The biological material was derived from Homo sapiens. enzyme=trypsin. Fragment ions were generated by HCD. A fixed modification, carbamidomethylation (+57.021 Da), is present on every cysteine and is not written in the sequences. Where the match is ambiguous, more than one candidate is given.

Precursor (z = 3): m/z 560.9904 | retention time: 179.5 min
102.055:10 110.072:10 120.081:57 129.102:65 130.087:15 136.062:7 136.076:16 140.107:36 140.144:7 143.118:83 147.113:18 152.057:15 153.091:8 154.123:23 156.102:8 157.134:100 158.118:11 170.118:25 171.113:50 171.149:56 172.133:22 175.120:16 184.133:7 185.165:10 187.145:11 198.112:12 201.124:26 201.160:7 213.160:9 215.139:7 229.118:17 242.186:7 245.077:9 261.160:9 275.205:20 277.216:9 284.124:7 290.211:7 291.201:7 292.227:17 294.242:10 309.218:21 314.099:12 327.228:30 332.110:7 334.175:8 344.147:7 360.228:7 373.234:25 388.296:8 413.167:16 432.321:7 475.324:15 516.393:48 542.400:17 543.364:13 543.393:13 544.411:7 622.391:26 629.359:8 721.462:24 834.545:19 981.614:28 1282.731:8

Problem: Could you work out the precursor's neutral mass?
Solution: The m/z less the proton mass (1.00728), all multiplied by 3, is 1679.949 Da.

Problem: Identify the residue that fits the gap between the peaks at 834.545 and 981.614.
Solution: Gap: 147.069 | Match: phenylalanine (F) | Residue mass: 147.068

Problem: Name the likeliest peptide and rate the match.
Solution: VAVEDSVFLVFSLKK, almost certain, 99%

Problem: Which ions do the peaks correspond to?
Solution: 147.113 is y1 +K | 275.205 is y2 +K | 388.296 is y3 +L | 475.324 is y4 +S | 622.391 is y5 +F | 721.462 is y6 +V | 834.545 is y7 +L | 981.614 is y8 +F | 1282.731 is y11 +DSV | 171.113 is b2 +VA | 129.102 is y1-H2O | 130.087 is y1-NH3 | 143.118 is a2 | 242.186 is a3 | 314.099 is internal EDS-H2O | 332.110 is internal EDS | 334.175 is internal SVF | 344.147 is internal VED | 360.228 is internal VFL | 102.055 is immonium E | 120.081 is immonium F

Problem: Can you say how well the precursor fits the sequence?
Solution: Error in ppm: -0.3 (calculated m/z 560.9905).

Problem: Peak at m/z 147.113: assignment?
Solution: Ion: y1. m/z: 147.113. Corresponds to the last residue (K), charge 1+.

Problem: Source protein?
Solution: HEAT repeat-containing protein 1 (HEATR1, Q9H583), residues 781 to 795.

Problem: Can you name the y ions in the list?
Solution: y1, y2, y3, y4, y5, y6, y7, y8 and y11.